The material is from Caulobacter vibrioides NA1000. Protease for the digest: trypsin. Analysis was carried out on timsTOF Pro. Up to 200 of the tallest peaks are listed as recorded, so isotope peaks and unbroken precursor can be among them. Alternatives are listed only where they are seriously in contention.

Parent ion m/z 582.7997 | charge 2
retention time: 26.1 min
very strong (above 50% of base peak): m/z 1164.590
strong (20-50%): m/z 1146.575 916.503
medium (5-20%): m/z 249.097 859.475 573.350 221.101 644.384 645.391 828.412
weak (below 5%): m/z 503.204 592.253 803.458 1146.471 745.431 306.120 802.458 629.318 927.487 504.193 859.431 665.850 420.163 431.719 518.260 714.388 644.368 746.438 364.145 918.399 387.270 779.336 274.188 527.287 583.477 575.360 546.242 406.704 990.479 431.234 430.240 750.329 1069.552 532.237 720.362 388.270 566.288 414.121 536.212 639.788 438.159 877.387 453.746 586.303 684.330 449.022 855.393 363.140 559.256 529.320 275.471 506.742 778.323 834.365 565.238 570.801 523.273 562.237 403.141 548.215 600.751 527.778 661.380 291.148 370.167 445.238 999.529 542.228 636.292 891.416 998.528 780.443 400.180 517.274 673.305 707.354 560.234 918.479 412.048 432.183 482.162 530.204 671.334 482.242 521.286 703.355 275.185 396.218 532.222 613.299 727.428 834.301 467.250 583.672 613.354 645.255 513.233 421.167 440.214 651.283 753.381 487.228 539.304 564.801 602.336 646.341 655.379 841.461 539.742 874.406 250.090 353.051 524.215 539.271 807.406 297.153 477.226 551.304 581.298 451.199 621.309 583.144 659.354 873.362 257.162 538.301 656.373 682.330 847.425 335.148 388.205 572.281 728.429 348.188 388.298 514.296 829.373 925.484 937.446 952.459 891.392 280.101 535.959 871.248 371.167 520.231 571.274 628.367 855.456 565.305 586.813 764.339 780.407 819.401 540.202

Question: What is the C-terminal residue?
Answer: Residue: arginine (R).

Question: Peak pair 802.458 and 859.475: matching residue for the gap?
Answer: Observed 57.017, residue mass 57.021, matched to glycine (G).

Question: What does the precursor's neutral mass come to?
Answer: The value is 1163.585 Da, the product of (m/z − 1.00728) and 2.

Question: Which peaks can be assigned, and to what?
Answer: y2 at 274.188; y3 at 387.270; y4 at 573.350; y5 at 644.384; y6 at 745.431; y7 at 802.458; y8 at 859.475; y8^2 at 430.240; y9 at 916.503; y10^2 at 527.287; b2 at 249.097; b3 at 306.120; b4 at 363.140; b5 at 420.163; b7 at 592.253; b8 at 778.323; b9 at 891.416; b10 at 990.479; y2-NH3 at 257.162; y6-H2O at 727.428; y8-H2O at 841.461; b6-H2O at 503.204; a2 at 221.101; a4 at 335.148; a8 at 750.329; prec at 1164.590; b5 iso1 at 421.167; y6-H2O iso1 at 728.429; y6 iso1 at 746.438

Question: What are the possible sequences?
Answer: (pyro)-EHGGGTAWIVR (confidence 85%); else something else (confidence 15%)

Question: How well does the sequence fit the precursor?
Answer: Calculated m/z 582.7991 implies an error of +1.1 ppm.

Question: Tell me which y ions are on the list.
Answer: y2, y3, y4, y5, y6, y7, y8, y9 and y10.

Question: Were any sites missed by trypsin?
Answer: Missed sites: 0.